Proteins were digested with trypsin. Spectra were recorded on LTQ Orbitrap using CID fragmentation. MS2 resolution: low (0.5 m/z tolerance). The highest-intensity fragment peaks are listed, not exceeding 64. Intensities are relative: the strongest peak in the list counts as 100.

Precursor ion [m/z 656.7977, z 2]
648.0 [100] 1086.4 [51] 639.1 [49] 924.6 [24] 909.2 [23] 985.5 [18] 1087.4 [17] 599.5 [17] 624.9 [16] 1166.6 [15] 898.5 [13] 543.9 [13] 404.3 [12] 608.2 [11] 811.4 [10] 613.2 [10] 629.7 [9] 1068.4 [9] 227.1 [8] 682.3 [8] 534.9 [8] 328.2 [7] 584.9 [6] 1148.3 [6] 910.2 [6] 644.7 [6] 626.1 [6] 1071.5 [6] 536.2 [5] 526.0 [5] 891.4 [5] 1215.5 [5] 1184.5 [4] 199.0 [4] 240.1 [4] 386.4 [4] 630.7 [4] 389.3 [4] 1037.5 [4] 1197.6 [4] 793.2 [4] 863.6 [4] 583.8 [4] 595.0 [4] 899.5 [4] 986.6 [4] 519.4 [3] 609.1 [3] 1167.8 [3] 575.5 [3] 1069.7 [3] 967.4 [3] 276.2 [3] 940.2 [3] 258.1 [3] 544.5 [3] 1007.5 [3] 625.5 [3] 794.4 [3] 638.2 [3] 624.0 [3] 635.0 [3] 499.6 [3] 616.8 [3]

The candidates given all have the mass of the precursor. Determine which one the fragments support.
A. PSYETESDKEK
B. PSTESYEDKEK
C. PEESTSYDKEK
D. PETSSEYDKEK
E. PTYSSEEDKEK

It is D, PETSSEYDKEK. In terms of matched b and y ions, the counts are 10 for A, 13 for B, 15 for C, 18 for D and 14 for E.

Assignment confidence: high, 99%
Ion assignments: a2 = 199.0, b2 = 227.1, y2 = 276.2, b3 = 328.2, y3 = 404.3, y4 = 519.4, y9^2 = 543.9, y10-18^2 = 599.5, y10^2 = 608.2, b6-18 = 613.2, parent-18^2 = 648.0, y5 = 682.3, y6 = 811.4, b8-18 = 891.4, y7 = 898.5, y7 M+1 = 899.5, b8 = 909.2, b8 M+1 = 910.2, y8-18 = 967.4, y8 = 985.5, y8 M+1 = 986.6, b9 = 1037.5, y9 = 1086.4, y9 M+1 = 1087.4, b10 = 1166.6, b10 M+1 = 1167.8, y10-18 = 1197.6, y10 = 1215.5